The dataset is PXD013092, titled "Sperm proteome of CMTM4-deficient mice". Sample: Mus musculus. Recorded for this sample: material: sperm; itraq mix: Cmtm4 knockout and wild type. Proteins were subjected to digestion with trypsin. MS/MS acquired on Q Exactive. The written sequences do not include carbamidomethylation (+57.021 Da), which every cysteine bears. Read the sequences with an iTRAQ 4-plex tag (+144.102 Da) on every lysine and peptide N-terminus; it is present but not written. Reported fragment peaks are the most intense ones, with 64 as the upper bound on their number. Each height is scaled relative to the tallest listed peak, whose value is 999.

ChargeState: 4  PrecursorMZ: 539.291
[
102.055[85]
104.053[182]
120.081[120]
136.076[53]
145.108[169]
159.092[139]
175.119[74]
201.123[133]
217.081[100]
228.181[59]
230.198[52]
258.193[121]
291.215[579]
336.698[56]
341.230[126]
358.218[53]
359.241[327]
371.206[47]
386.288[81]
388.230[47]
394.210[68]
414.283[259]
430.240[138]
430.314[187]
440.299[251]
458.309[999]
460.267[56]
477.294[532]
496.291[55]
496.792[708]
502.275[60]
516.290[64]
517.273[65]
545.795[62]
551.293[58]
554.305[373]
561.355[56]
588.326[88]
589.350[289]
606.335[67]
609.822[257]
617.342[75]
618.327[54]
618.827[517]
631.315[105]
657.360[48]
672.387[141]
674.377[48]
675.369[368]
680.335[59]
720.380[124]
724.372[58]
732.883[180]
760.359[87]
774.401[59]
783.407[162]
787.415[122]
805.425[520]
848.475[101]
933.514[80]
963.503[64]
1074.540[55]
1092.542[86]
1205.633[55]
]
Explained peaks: 291.215 y1 +K, 477.294 y2 +W, 606.335 y3 +E, 720.380 y4 +N, 496.792 y5 2+ +K, 554.305 y6 2+ +D, 618.827 y7 2+ +E, 675.369 y8 2+ +L, 732.883 y9 2+ +D, 783.407 y10 2+ +T, 258.193 b1 +L, 359.241 b2 +T, 458.309 b3 +V, 589.350 b4 +M, 805.425 b6 +TD, 460.267 y2-NH3, 588.326 y3-H2O, 545.795 y6-NH3 2+, 609.822 y7-H2O 2+, 724.372 y9-NH3 2+, 774.401 y10-H2O 2+, 341.230 b2-H2O, 440.299 b3-H2O, 672.387 b5-H2O, 787.415 b6-H2O, 230.198 a1, 430.314 a3, 561.355 a4, 201.123 int(TV), 217.081 int(TD), 388.230 int(DK), 502.275 int(DKN), 516.290 int(KNE), 517.273 int(EDK), 631.315 int(EDKN), 102.055 imm. E, 104.053 imm. M, 159.092 imm. W, 145.108 tag ion
Peptide matches:
- LTVMTDLEDKNEWK - very strong
Mods: only the fixed ones | Backbone bonds with an ion: 13 of 13 | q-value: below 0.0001 | Species: Mus musculus | Neutral mass: 2153.135 Da | Order not fixed by the main ion series: none